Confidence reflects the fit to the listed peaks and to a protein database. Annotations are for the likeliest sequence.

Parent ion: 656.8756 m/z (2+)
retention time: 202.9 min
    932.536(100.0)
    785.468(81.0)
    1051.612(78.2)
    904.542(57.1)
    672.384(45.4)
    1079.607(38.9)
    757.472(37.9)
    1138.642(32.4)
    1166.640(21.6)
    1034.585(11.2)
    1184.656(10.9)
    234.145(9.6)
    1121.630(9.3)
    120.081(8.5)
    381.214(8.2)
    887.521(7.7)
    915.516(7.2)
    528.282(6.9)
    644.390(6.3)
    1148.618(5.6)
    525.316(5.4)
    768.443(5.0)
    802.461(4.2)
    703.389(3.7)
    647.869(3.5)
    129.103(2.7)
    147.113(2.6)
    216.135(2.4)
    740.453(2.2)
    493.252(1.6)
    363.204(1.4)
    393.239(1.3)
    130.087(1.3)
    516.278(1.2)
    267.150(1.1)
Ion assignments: 932.536 b8, 785.468 b7, 1051.612 a9, 904.542 a8, 672.384 b6, 1079.607 b9, 757.472 a7, 1138.642 y10-H2O, 1166.640 b10, 234.145 y2, 120.081 imm. F, 381.214 y3, 915.516 b8-NH3, 528.282 y4, 644.390 a6, 1148.618 b10-H2O, 525.316 b5, 768.443 b7-NH3, 647.869 parent-H2O²⁺, 129.103 y1-H2O, 147.113 y1, 216.135 y2-H2O, 363.204 y3-H2O, 393.239 b7²⁺, 130.087 y1-NH3
Proposed sequence: RPLSAFIFFSK (confidence 99%)
Modifications: none
Formula: C65H97N15O14
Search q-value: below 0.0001
Residues whose order the peaks leave open: R1-A5

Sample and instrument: Species in the dataset: Homo sapiens and Toxoplasma gondii RH. Sample details: strain: RH AP2XII-1 mAID / AP2XI-2 mAID; material: infected human foreskin fibroblast cells; genotype: AP2XII-1 and AP2XI-2 conditional double knockdown (auxin-inducible degron); treatment: indole-3-acetic acid (AP2 depletion); time: 48 h; medium: DMEM with 10% fetal bovine serum. The protease used was trypsin. Measured on Q Exactive HF.